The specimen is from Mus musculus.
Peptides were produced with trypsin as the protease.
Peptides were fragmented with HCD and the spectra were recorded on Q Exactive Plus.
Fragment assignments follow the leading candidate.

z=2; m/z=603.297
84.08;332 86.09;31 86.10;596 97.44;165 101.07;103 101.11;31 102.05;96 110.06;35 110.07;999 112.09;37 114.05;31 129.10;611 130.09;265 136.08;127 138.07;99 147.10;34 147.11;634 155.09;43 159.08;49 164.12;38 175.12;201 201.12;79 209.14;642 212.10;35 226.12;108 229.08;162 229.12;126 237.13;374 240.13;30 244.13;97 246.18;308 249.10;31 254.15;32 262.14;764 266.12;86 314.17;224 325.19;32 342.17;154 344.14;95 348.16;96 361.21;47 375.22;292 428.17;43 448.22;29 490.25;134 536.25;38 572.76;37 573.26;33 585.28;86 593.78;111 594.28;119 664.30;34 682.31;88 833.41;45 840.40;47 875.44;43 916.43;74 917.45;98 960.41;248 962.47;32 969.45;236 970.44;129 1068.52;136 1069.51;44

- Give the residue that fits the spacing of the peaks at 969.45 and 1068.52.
  The gap amounts to 99.07; the matching residue is valine (V) at residue mass 99.07.

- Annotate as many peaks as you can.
  imm(H) (110.07) | a2 (209.14) | y1 (147.11) | y1-H2O (129.10) | b2 (237.13) | imm(K-NH3) (84.08) | y2 (246.18) | y1-NH3 (130.09) | b8 (960.41) | y8 (969.45) | y9 (1068.52) | imm(Y) (136.08) | int. VE (229.12) | imm(E) (102.05) | b3-H2O (348.16) | b6 (682.31) | int. VE-CO (201.12) | y7 (840.40) | y3 (361.21) | b6-H2O (664.30) | imm(K) (101.11)

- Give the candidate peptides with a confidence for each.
  HVETNTYDVK
Est. probability: 90%
Not ruled out: none close

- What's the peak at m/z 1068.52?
  The signal at m/z 1068.52 corresponds to y9, namely the last 9 residues (VETNTYDVK), charge 1+.